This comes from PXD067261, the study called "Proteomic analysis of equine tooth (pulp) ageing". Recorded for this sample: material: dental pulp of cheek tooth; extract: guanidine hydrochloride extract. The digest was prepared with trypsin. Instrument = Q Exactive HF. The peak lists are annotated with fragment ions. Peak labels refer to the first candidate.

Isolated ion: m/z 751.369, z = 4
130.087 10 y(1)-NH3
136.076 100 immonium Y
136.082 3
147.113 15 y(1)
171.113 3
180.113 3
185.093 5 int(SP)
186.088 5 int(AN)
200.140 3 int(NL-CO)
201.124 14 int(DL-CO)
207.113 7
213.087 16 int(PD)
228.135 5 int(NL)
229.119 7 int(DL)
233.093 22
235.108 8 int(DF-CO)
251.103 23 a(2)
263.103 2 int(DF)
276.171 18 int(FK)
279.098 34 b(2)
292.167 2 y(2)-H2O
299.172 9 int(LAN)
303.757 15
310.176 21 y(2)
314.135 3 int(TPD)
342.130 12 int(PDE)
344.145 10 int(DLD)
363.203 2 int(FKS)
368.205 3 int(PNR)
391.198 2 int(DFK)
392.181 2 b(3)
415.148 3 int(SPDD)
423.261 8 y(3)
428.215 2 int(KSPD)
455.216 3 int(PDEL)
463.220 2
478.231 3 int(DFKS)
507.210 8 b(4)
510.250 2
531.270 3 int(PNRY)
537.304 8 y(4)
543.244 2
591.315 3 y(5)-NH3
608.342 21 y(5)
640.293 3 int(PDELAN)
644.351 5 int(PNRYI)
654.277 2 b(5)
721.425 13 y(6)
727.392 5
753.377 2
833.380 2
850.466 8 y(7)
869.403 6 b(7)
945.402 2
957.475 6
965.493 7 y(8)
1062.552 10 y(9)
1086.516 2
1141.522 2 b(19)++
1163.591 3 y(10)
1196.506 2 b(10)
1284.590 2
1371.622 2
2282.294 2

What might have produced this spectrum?
1. YDLDFKSPDDPNRYITPDELANLYK (99%)

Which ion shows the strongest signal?
m/z 136.076 is assigned as immonium Y, that is, the immonium ion of tyrosine.

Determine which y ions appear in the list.
y1, y2, y3, y4, y5, y6, y7, y8, y9 and y10.